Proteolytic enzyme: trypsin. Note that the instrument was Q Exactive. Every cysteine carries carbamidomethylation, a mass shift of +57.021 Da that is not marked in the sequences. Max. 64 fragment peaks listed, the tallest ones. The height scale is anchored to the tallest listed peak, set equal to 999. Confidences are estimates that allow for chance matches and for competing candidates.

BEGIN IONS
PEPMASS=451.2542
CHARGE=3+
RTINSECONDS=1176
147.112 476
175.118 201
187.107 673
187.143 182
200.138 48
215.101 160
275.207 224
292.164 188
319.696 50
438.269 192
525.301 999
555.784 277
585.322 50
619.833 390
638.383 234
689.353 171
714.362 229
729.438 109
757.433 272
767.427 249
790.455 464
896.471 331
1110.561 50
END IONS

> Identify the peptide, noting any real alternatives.
IKDVEELSYKK
ID confidence: very strong

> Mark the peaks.
147.112 → y1
187.107 → DV-CO internal
215.101 → DV internal
275.207 → y2
292.164 → YK internal
319.696 → y5²⁺
438.269 → y3
525.301 → y4
555.784 → y9²⁺
585.322 → b5
619.833 → y10²⁺
638.383 → y5
714.362 → b6
767.427 → y6
896.471 → y7
1110.561 → y9

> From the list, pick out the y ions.
y1, y2, y3, y4, y5, y6, y7, y9 and y10.

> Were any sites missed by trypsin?
2 skipped, after K2 and K10.